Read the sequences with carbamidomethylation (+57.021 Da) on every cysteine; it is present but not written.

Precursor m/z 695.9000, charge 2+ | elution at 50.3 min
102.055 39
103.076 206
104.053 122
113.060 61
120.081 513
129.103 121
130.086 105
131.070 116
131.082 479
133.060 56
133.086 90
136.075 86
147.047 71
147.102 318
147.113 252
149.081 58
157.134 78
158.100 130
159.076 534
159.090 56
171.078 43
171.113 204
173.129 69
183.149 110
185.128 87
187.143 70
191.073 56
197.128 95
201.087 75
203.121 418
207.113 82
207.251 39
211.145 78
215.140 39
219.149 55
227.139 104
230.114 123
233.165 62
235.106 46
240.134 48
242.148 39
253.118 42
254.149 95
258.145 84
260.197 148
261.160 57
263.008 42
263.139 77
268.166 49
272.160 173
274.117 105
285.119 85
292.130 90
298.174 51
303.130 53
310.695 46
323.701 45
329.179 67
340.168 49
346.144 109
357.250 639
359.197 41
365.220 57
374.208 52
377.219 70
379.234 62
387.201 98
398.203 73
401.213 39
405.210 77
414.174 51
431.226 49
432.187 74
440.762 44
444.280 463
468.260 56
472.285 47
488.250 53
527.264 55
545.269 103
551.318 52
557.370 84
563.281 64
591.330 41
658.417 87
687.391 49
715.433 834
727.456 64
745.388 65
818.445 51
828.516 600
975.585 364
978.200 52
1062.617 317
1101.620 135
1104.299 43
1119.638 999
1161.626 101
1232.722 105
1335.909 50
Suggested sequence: SAIGSFLGTLSPLK
Match confidence: confident, 99%
Calculated mass: 1389.7868 Da
Error: -0.9 ppm
Cleavages seen: 12 of 13
Precursor neutral mass: 1389.785 Da
Marked peaks: F immonium = 120.081, y1-H2O = 129.103, y1-NH3 = 130.086, a2 = 131.082, y1 = 147.113, internal AI-CO = 157.134, b2 = 159.076, internal IG = 171.113, internal PL-CO = 183.149, internal AI = 185.128, internal TL-CO = 187.143, internal TL-H2O = 197.128, internal SF-CO = 207.113, internal PL = 211.145, internal TL = 215.140, internal FL-CO = 233.165, internal SF = 235.106, internal IGS-H2O = 240.134, internal AIG = 242.148, b3-H2O = 254.149, internal IGS = 258.145, y2 = 260.197, internal FL = 261.160, b3 = 272.160, internal GSF-H2O = 274.117, internal GSF = 292.130, internal LSP = 298.174, b4 = 329.179, y3 = 357.250, b5-H2O = 398.203, internal IGSF = 405.210, y4 = 444.280, b6-H2O = 545.269, y11-H2O++ = 551.318, y5 = 557.370, b6 = 563.281, y6 = 658.417, precursor-NH3++ = 687.391, y7 = 715.433, y8 = 828.516, y9 = 975.585, y10 = 1062.617, y11-H2O = 1101.620, y11 = 1119.638, y12 = 1232.722

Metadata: The proteins were cleaved with trypsin. Note that the data were acquired on Q Exactive HF with HCD fragmentation.